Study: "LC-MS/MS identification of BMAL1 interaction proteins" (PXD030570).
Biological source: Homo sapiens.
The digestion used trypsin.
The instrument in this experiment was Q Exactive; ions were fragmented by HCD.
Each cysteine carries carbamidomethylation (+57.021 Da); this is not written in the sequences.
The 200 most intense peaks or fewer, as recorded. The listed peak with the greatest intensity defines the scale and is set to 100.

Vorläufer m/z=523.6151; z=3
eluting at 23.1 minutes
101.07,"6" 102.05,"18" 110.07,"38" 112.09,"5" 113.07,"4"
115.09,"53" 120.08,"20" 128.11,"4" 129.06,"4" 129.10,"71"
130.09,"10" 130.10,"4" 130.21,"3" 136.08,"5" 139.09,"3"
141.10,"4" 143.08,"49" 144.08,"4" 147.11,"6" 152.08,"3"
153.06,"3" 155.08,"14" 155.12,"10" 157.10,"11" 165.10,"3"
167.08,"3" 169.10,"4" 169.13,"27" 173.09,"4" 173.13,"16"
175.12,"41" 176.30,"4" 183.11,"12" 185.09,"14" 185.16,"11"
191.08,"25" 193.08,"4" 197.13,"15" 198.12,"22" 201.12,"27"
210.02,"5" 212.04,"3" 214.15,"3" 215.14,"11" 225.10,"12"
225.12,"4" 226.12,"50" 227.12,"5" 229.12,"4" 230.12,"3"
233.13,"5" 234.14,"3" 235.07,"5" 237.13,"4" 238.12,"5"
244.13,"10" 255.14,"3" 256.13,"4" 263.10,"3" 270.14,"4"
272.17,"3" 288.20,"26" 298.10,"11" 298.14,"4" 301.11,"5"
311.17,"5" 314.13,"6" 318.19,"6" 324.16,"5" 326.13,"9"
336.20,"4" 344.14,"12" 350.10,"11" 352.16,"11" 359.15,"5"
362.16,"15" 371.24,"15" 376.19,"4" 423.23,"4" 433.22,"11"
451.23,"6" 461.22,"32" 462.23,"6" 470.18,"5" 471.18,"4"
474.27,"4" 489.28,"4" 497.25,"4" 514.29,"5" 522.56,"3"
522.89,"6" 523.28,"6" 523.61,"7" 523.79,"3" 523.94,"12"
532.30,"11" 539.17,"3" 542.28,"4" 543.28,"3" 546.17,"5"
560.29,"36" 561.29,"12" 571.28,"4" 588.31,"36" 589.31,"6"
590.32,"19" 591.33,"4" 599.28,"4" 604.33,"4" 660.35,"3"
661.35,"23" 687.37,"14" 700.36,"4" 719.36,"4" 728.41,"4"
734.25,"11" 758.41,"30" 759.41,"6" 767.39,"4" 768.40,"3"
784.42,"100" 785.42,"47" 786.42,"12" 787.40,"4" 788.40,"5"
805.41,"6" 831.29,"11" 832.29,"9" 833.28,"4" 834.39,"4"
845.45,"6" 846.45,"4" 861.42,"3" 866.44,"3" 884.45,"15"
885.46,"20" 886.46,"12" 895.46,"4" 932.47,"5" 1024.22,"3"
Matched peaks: 101.07 Imm-Q; 102.05 Imm-E; 110.07 Imm-H; 112.09 Imm-R-NH3; 175.12 y1; 225.10 b2; 229.12 y4-NH3^2; 288.20 y2; 301.11 int NGE; 311.17 int PVN; 324.16 int SHV; 336.20 int HVV; 344.14 b3-H2O; 362.16 b3; 433.22 b8-NH3^2; 461.22 b4; 462.23 b4 iso1; 474.27 y4; 523.61 precursor^3; 532.30 a5; 542.28 b5-H2O; 560.29 b5; 561.29 b5 iso1; 571.28 y5-NH3; 588.31 y5; 604.33 y11^2; 687.37 y6; 767.39 b7-H2O; 784.42 y7; 785.42 y7 iso1; 786.42 y7 iso2; 895.46 y8-NH3
Match: HSHVVPQPVNGEIR
Confidence: secure
Other contenders: none
PTMs: none
Theoretical neutral mass: 1567.8219 Da
Intensity explained: 35%
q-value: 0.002
Taxon: Homo sapiens
Neutral mass: 1567.823 Da
Order taken from the database: H1-S2, P6-Q7, G11-E12